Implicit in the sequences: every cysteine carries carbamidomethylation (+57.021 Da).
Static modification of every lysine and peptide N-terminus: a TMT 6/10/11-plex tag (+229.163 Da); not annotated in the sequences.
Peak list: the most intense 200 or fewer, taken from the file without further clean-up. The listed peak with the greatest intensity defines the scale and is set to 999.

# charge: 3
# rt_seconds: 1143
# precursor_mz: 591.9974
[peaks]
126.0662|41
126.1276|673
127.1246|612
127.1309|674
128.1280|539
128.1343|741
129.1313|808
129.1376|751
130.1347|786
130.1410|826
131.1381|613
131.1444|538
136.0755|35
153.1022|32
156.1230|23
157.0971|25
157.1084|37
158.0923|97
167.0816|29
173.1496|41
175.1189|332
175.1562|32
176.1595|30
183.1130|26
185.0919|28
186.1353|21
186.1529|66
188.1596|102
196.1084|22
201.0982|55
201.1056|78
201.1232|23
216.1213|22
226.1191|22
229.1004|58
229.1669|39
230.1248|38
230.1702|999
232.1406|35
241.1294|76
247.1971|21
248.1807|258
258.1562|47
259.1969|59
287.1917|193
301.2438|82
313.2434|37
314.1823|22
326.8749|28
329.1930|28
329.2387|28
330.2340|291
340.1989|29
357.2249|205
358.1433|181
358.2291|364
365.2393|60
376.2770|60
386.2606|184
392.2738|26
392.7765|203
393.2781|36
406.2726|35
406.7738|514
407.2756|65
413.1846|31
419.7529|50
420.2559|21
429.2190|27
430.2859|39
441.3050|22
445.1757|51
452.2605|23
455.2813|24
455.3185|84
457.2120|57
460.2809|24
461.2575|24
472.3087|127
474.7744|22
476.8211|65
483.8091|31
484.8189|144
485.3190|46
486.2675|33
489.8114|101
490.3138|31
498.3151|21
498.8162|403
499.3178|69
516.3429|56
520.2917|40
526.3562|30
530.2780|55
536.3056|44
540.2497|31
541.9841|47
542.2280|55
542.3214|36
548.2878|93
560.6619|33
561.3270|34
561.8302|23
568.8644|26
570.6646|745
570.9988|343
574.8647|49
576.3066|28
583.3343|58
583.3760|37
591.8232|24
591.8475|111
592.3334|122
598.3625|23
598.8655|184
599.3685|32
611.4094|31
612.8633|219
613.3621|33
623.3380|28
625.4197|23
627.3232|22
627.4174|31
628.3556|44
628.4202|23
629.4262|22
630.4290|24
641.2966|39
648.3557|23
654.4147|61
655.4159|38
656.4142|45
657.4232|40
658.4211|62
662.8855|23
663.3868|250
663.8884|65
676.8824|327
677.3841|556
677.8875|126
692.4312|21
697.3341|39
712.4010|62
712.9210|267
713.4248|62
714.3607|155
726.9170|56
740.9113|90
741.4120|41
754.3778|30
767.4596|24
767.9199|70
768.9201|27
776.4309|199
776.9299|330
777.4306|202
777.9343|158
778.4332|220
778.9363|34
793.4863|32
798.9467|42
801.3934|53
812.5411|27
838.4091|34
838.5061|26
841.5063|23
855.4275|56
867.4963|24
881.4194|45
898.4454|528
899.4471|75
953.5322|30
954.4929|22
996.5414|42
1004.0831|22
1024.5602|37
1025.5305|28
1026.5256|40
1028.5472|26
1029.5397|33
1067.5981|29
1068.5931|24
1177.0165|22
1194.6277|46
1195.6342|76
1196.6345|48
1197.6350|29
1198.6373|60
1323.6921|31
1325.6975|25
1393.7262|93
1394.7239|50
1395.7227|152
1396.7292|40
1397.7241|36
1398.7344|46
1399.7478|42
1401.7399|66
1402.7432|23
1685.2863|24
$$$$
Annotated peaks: 126.1276 -> tag reporter, 127.1246 -> tag reporter, 127.1309 -> tag reporter, 128.1280 -> tag reporter, 128.1343 -> tag reporter, 129.1313 -> tag reporter, 129.1376 -> tag reporter, 130.1347 -> tag reporter, 130.1410 -> tag reporter, 131.1381 -> tag reporter, 131.1444 -> tag reporter, 157.1084 -> y(1)-18, 158.0923 -> y(1)-17, 175.1189 -> y(1), 230.1702 -> intact tag, 258.1562 -> y(2)-64, 259.1969 -> a(1), 287.1917 -> b(1), 330.2340 -> a(2), 357.2249 -> y(3)-64, 358.1433 -> PME internal, 358.2291 -> b(2), 406.7738 -> b(4)(2+), 407.2756 -> b(4)(2+) M+1, 413.1846 -> PSPM internal, 445.1757 -> SPME internal, 455.2813 -> b(3), 457.2120 -> PMEV internal, 486.2675 -> y(4)-64, 489.8114 -> b(6)-18(2+), 490.3138 -> b(6)-18(2+) M+1, 498.8162 -> b(6)(2+), 499.3178 -> b(6)(2+) M+1, 526.3562 -> APK internal, 542.2280 -> PSPME internal, 570.6646 -> prec-64(3+), 570.9988 -> prec-64(3+) M+1, 612.8633 -> b(8)(2+), 613.3621 -> b(8)(2+) M+1, 641.2966 -> PSPMEV internal, 677.3841 -> b(9)(2+), 677.8875 -> b(9)(2+) M+1, 714.3607 -> y(6)-64, 726.9170 -> b(10)(2+), 801.3934 -> y(7)-64, 812.5411 -> b(4), 867.4963 -> PKPSPM internal, 898.4454 -> y(8)-64, 899.4471 -> y(8)-64 M+1, 1398.7344 -> y(10)-18, 1399.7478 -> y(10)-18 M+1
Sequence: GAPKPSPMEVM[Oxidation]R
Conf.: secure, 98%
PTMs: oxidation on M11 | Mass error: +1.2 ppm | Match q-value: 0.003 | Measured neutral mass: 1772.970 Da | Order not fixed by the main ion series: P5-S6, P7-M8

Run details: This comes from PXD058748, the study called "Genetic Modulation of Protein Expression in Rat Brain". Sample from Rattus norvegicus. Sample details: material: whole brain. Protease used: trypsin. Mass spectrometer Orbitrap Fusion, fragmentation HCD.